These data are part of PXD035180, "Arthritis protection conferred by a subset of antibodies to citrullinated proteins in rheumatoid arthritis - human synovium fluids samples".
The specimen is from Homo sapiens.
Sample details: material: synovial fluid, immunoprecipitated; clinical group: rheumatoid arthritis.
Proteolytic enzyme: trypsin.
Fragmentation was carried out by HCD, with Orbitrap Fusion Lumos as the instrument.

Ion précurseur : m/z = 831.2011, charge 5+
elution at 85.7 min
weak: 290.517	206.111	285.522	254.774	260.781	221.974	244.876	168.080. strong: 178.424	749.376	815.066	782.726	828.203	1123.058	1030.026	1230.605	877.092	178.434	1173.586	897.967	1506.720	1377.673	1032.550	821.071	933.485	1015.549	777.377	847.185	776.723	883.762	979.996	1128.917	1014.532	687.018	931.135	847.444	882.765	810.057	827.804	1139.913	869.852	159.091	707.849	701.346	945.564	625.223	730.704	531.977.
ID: YFAHSILTVSEEEWNTGETYTCVVAHEALPNRVTER [90%]
Chemical formula: C183H275N49O60S; Monoisotopic mass: 4150.9695 Da; Mass error: -0.1 ppm; Cleavages seen: 10 of 35; Protein match: Immunoglobulin heavy constant mu (IGHM, P01871); Protein positions: 392-427; Protein's organism: Homo sapiens; Precursor neutral mass: 4150.969 Da; Order taken from the database: Y1-T8, S10-E12, G17-E18, T19-Y20, C22-R36
Assignments:
| m/z | ion |
|---|---|
| 782.73 | y21³⁺ |
| 1123.06 | y20²⁺ |
| 1030.03 | y18²⁺ |
| 1230.61 | y22²⁺ |
| 1173.59 | y21²⁺ |
| 897.97 | y16²⁺ |
| 1506.72 | b13 |
| 1377.67 | b12 |
| 1032.55 | b9 |
| 933.49 | b8 |
| 1014.53 | b9-H2O |
| 687.02 | y18³⁺ |
| 847.44 | y15²⁺ |
| 882.77 | y23³⁺ |
| 827.80 | precursor-NH3⁵⁺ |
| 159.09 | imm. W |
| 701.35 | b6-H2O |